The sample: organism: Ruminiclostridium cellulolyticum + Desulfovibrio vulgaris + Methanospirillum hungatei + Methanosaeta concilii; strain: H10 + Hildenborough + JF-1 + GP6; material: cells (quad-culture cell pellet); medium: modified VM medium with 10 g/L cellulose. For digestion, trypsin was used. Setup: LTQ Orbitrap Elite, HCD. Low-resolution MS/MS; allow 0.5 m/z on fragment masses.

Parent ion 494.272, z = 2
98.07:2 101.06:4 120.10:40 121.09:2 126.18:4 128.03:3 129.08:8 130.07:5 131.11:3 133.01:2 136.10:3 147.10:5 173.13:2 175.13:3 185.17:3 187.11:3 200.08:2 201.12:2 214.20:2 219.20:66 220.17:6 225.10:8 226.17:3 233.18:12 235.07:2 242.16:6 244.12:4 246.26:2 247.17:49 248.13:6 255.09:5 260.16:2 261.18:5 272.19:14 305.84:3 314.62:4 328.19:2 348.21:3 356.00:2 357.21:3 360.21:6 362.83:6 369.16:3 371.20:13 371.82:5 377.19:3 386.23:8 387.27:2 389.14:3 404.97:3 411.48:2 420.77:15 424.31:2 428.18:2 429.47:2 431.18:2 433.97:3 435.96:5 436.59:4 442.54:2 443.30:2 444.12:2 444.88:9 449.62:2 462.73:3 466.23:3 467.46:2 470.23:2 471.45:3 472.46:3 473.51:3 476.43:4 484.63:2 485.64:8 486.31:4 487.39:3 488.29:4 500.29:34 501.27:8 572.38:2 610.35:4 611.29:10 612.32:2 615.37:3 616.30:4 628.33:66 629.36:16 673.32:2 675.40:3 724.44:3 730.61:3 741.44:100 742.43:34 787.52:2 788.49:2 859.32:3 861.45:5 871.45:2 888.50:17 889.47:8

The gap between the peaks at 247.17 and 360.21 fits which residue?
The gap is 113.04, which matches leucine or isoleucine (L/I), residue mass 113.08.

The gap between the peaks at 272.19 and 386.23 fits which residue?
That is a gap of 114.04, so it matches asparagine (N) (residue mass 114.04).

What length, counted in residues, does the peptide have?
A total of 8 residues.

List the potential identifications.
VFLQNNPR, probability 99%

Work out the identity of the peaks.
imm. F 120.10, y(1) 175.13, a(2) 219.20, b(2) 247.17, y(2) 272.19, b(3) 360.21, y(3)-NH3 369.16, y(6) 2+ 371.20, y(3) 386.23, y(3) iso1 387.27, y(7) 2+ 444.88, b(4) 488.29, y(4) 500.29, y(4) iso1 501.27, y(5)-NH3 611.29, y(5)-NH3 iso1 612.32, y(5) 628.33, y(5) iso1 629.36, y(6)-NH3 724.44, y(6) 741.44, y(6) iso1 742.43, y(7)-NH3 871.45, y(7) 888.50, y(7) iso1 889.47

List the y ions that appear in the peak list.
y1, y2, y3, y4, y5, y6 and y7.

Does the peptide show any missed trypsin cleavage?
There are none.